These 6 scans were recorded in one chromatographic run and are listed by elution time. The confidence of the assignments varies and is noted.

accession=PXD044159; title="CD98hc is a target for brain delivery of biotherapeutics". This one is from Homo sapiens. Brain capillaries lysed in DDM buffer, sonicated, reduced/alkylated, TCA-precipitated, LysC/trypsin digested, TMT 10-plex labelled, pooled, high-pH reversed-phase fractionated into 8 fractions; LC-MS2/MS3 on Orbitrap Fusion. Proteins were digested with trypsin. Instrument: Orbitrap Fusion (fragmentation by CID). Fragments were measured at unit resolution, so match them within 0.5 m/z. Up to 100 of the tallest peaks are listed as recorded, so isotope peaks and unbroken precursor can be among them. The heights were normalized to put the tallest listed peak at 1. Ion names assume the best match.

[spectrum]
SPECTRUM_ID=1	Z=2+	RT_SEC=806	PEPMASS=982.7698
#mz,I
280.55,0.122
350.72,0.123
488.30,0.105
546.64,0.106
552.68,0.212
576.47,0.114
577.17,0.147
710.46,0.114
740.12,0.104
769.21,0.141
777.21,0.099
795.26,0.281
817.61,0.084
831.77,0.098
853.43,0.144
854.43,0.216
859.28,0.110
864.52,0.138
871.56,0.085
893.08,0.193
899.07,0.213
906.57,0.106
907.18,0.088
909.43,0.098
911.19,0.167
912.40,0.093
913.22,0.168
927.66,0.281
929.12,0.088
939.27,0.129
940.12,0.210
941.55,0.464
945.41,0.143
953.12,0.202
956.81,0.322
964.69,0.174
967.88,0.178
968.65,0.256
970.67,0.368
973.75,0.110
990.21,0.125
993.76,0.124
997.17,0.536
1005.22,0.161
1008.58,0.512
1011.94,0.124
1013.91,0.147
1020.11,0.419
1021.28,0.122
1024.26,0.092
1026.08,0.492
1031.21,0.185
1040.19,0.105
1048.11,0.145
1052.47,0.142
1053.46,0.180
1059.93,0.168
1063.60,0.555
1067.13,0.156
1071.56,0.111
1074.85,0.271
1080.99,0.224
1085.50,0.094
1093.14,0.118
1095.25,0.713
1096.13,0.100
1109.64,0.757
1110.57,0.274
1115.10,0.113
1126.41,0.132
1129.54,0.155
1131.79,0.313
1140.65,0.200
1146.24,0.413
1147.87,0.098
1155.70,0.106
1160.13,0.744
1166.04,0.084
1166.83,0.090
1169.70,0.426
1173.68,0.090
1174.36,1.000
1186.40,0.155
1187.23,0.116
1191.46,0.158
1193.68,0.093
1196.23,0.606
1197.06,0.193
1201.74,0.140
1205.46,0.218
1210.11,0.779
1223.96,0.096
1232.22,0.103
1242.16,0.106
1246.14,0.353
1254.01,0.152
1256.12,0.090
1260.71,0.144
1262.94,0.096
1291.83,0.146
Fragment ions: nothing assigned
Best candidate: unassigned

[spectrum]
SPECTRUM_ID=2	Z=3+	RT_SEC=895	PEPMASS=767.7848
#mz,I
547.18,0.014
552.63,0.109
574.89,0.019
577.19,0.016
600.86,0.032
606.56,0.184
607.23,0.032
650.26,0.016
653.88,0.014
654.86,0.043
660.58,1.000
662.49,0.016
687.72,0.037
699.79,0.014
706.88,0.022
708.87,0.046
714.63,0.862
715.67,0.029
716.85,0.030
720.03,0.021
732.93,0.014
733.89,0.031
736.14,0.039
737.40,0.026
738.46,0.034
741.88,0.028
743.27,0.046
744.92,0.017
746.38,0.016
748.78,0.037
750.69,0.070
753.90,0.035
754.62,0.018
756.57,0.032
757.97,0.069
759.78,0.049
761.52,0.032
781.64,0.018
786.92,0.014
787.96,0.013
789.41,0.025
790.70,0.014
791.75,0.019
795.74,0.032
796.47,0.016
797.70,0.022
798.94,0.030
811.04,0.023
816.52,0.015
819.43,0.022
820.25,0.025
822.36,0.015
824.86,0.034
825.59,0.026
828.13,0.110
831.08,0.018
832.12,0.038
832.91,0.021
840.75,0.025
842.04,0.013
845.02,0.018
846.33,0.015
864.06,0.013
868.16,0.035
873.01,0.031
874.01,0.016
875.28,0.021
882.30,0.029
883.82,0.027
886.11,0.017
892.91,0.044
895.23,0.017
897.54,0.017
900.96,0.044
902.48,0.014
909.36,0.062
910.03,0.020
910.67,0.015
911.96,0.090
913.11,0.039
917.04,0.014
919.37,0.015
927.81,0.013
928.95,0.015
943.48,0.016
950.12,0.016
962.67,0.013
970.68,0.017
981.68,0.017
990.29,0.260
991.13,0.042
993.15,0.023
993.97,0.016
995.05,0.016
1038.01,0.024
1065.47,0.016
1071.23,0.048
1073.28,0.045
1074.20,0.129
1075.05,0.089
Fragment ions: nothing assigned
Best candidate: no peptide assigned

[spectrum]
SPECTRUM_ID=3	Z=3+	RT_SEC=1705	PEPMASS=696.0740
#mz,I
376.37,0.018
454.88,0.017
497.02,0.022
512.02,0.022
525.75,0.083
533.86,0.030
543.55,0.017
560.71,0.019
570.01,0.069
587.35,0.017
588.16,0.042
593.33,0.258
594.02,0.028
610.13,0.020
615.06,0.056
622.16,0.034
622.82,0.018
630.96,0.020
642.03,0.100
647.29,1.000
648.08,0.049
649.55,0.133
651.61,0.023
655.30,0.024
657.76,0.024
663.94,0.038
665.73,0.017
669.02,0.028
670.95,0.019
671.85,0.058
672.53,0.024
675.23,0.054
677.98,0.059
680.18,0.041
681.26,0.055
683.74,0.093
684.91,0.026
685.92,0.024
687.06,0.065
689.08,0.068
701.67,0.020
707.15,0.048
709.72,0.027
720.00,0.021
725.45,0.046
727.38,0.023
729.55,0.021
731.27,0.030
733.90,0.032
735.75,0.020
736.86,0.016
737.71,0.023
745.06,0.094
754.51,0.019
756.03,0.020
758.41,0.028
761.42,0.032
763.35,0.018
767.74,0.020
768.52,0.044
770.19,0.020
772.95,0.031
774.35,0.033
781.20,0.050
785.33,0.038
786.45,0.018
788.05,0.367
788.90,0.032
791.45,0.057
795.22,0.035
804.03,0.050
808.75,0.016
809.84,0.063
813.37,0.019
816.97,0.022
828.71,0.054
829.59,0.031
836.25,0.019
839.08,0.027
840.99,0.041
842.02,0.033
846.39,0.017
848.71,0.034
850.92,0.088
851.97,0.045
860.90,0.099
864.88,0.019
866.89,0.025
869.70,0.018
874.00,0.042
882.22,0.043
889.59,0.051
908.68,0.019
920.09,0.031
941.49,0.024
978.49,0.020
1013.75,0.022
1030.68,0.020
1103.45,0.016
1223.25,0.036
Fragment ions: nothing assigned
Best candidate: unassigned

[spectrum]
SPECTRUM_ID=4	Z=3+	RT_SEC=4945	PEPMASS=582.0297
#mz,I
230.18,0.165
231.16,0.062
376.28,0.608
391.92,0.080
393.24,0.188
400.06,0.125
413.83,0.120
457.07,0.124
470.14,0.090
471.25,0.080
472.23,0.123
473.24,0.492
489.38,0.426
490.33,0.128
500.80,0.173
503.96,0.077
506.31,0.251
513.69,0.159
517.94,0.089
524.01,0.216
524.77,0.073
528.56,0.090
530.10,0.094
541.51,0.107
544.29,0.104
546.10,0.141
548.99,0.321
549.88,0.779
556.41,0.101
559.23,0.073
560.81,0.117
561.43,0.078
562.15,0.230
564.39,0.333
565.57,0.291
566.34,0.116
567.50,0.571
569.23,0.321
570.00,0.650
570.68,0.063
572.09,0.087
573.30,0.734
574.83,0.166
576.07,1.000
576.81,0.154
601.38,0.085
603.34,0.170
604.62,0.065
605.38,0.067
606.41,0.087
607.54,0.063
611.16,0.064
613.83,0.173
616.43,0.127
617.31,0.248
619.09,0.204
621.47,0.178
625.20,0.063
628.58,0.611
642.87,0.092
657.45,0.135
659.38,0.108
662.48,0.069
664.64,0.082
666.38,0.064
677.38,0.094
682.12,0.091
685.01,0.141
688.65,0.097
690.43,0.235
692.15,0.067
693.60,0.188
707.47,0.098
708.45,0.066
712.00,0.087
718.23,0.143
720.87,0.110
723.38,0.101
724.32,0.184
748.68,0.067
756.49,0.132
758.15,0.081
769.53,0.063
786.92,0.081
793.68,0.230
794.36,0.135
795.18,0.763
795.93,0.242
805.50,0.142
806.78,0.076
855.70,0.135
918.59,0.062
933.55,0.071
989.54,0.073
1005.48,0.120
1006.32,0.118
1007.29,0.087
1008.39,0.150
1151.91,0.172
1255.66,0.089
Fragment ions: nothing assigned
Best candidate: unassigned

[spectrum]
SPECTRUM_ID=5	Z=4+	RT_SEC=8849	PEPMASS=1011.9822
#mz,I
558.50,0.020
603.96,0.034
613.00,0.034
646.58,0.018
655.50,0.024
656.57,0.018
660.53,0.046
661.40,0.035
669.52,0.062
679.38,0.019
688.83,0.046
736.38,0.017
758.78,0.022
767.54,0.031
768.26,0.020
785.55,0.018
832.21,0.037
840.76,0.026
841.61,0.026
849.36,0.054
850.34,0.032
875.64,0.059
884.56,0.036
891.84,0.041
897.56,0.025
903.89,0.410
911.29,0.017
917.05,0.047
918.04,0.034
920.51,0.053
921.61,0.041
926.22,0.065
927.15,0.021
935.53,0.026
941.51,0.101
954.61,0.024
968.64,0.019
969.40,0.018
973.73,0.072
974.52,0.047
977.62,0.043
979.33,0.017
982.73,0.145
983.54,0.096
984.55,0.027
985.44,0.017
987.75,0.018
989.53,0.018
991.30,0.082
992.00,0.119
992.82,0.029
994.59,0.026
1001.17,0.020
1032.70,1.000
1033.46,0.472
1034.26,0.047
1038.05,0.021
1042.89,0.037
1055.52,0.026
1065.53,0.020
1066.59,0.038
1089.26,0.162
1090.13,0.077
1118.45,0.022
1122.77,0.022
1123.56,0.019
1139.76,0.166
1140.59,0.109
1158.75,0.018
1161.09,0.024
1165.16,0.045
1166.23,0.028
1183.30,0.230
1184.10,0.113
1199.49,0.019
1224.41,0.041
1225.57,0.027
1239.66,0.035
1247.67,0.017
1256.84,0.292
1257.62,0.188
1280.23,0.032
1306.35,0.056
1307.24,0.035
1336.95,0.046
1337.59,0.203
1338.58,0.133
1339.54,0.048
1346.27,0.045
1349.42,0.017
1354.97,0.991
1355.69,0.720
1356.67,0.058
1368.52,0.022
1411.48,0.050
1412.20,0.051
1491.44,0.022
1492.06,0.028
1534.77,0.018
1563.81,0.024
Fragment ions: nothing assigned
Best candidate: none found

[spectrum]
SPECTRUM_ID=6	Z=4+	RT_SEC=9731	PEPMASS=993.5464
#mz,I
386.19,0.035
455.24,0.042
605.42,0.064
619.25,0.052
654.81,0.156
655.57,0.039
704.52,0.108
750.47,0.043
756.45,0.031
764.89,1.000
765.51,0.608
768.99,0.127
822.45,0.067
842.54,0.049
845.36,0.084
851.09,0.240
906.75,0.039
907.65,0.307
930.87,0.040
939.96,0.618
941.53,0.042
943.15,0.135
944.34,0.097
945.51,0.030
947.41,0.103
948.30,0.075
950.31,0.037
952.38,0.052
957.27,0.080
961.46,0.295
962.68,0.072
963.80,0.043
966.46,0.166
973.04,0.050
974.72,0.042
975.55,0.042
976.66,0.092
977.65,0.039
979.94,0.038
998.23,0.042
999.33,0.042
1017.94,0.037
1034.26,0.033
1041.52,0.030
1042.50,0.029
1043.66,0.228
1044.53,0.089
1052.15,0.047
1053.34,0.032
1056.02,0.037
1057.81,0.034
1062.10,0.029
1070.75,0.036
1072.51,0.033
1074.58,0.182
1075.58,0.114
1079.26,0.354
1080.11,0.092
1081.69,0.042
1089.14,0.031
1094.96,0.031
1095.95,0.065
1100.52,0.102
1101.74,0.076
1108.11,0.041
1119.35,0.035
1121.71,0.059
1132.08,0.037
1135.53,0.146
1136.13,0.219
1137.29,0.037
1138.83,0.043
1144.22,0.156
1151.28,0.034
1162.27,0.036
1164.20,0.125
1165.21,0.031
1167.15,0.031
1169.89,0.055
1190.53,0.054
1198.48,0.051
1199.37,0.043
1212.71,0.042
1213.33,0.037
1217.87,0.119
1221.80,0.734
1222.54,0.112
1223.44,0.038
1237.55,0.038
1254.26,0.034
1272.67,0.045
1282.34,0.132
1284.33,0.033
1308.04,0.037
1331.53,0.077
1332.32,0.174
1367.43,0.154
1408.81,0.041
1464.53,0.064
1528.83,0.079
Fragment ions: nothing assigned
Best candidate: unknown